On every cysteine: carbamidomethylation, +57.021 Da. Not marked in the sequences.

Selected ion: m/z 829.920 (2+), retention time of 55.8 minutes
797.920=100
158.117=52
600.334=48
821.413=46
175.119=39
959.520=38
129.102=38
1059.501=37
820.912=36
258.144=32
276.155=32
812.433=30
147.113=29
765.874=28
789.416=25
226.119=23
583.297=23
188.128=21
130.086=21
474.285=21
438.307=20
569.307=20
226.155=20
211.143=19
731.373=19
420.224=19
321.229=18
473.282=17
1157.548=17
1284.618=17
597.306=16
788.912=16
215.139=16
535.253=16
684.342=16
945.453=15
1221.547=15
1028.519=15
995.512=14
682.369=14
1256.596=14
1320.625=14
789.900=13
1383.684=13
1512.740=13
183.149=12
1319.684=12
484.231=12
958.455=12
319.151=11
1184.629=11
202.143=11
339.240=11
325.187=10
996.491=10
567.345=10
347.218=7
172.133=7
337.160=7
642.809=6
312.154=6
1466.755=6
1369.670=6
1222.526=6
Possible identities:
1. KPLVEM(ox)DETPQVEK, probability 0.90
PTMs: oxidation on M6
Formula: C71H119N17O26S
Calculated monoisotopic mass: 1657.8233 Da
Explained intensity: 49%
Protein match: Integrator complex subunit 13 (INTS13, Q9NVM9)
Location: 633-646
Taxon: Homo sapiens
Explained peaks:
y_1-H2O	129.102
y_1-NH3	130.086
y_1	147.113
b_2	226.155
y_2-H2O	258.144
y_2	276.155
b_3-H2O	321.229
internal PQV	325.187
b_3	339.240
b_4	438.307
b_5	567.345
y_5	600.334
b_11++	642.809
y_13++	765.874
parent-CH4SO++	797.920
parent-H2O++	820.912
parent-NH3++	821.413
y_8	945.453
b_8	958.455
b_9	1059.501
y_11-CH4SO	1256.596
b_11	1284.618
b_12-CH4SO	1319.684
b_12	1383.684
b_13	1512.740

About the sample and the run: The sample under study is from Homo sapiens. Conditions of this sample: run type: fraction series; strain: HEK293; material: cells; dose: 250 µg peptide; fraction: 03. enzyme=trypsin. Fragmented using HCD.